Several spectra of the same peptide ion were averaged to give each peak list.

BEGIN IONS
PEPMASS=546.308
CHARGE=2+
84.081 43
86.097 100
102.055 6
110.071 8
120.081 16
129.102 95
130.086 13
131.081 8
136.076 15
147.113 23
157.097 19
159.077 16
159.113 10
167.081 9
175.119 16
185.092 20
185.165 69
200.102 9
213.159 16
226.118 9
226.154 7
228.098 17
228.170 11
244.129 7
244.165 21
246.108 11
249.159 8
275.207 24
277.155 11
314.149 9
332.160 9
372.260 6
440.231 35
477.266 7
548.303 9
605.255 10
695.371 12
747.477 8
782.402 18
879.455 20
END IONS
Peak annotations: y1 at 147.113, y2 at 275.207, y4 at 477.266, y5 at 548.303, y6 at 695.371, y7 at 782.402, y8 at 879.455, y8++ at 440.231, b2 at 213.159, y1-H2O at 129.102, y1-NH3 at 130.086, a2 at 185.165, AS-CO internal at 131.081, PS-CO internal at 157.097, AS internal at 159.077, PS-H2O internal at 167.081, PS internal at 185.092, DK internal at 244.129, PSF-H2O internal at 314.149, PSF internal at 332.160, PSFASD internal at 605.255, imm(K-NH3) at 84.081, imm(L/I) at 86.097, imm(F) at 120.081
Peptide: IVPSFASDKK
Reliability: secure
PTMs: none
Formula: C50H82N12O15
Theoretical neutral mass: 1090.6023 Da
Matched intensity: 78%
Backbone bonds with an ion: 7 of 9

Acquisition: Sample species: Escherichia coli. The fragmentation method was HCD.